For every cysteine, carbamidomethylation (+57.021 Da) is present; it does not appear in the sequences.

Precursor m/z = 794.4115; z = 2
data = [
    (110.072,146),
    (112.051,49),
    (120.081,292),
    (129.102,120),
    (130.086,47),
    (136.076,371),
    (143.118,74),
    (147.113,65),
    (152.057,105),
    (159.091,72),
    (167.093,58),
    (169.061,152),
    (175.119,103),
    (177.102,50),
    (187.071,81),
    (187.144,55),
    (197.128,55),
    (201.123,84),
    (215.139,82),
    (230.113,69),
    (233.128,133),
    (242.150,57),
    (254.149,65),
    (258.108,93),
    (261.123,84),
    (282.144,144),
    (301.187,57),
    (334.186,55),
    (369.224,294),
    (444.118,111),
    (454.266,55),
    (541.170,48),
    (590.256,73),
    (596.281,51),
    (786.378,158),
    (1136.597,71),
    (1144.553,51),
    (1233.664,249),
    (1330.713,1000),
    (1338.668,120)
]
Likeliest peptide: [Acetyl]-SGAPPSYSFVALPPR
Est. probability: 90%
Mods: acetylation on the N-terminus | Calculated monoisotopic mass: 1586.8093 Da | From protein: Secernin-1 (Scrn1, Q9CZC8) | Protein's organism: Mus musculus | Order not shown by the fragments: S1-G2, P5-L12
Explained peaks:
F immonium	120.081
Y immonium	136.076
b2-H2O	169.061
y1	175.119
b2	187.071
a3	230.113
b3	258.108
int PPS	282.144
y3	369.224
y11	1233.664
y12	1330.713

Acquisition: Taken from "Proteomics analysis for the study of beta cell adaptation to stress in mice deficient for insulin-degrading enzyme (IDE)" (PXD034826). The sample is from Mus musculus. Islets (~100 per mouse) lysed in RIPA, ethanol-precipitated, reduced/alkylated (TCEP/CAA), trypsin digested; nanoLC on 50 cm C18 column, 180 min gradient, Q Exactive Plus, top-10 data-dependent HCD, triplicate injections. Recorded for this sample: strain: NOD; material: pancreatic islets. Digestion of the proteins employed trypsin. Charge deconvolution was applied to those fragments whose charge was readable.